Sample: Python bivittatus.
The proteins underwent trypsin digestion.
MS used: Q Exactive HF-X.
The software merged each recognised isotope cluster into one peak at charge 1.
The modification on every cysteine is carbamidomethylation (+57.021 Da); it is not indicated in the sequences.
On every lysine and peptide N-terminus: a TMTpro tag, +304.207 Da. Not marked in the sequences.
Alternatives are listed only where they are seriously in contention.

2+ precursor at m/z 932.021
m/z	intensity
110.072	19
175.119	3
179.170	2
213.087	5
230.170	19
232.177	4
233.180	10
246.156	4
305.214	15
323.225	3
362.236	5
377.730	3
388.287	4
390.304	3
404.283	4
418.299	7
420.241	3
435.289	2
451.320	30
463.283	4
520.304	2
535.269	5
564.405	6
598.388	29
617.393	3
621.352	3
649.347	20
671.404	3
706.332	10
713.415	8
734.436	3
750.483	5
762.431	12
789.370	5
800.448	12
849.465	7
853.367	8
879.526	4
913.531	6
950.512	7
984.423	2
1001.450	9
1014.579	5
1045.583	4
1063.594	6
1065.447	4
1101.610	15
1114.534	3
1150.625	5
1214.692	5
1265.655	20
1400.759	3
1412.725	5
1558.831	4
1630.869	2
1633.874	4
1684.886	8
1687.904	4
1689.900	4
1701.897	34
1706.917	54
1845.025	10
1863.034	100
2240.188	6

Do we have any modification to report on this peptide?
No, none.

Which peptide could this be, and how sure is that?
GTGEISTLSDFK (0.99)

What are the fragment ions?
whole tag (305.214), b_1 (362.236), a_2 (435.289), y_1 (451.320), b_2 (463.283), b_3 (520.304), y_2 (598.388), a_4 (621.352), b_4 (649.347), y_3 (713.415), a_5 (734.436), b_5 (762.431), y_4 (800.448), b_6 (849.465), y_5 (913.531), b_7 (950.512), y_6 (1014.579), b_8-H2O (1045.583), b_8 (1063.594), y_7 (1101.610), b_9 (1150.625), y_8 (1214.692), b_10 (1265.655), y_10 (1400.759), b_11 (1412.725), parent (1863.034)

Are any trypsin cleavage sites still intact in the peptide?
None.

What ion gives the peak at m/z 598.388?
That's y_2 at m/z 598.388, in other words the last 2 residues (FK), charge 1+.

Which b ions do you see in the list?
b1, b2, b3, b4, b5, b6, b7, b8, b9, b10 and b11.